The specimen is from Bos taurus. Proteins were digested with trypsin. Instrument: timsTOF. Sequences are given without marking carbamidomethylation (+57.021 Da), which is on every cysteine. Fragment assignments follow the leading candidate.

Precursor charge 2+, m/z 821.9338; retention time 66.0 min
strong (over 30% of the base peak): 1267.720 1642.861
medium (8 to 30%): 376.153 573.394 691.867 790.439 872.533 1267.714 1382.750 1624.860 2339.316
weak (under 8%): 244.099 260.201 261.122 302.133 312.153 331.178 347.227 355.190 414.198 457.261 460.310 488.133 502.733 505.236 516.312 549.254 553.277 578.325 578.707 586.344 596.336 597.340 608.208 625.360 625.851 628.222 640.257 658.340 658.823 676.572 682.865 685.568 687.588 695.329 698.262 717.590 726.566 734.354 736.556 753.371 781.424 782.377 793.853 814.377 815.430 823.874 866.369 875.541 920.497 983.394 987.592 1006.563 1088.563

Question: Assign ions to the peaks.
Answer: y2 +IK (260.201), y3 +S (347.227), y4 +L (460.310), y5 +L (573.394), y8 +EAV (872.533), y12 (1267.720), y13 +D (1382.750), y13^2 (691.867), b2 +LM[Oxidation] (261.122), b3 +D (376.153), y12-H2O^2 (625.360), y12-NH3^2 (625.851), y13-H2O^2 (682.865), b3-CH4SO (312.153), p (1642.861), internal NEAV (414.198)

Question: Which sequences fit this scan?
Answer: LM[Oxidation]DPPSNEAVLLSIK
Confidence: 99%

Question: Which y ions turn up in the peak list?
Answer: y2, y3, y4, y5, y8, y12 and y13.

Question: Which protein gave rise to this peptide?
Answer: ATP-dependent DNA/RNA helicase DHX36 (DHX36, Q05B79), residues 660 to 674.

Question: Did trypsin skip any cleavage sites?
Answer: No missed cleavages.

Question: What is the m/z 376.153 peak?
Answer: That peak, m/z 376.153, is b3: the first 3 residues (LMD), charge 1+.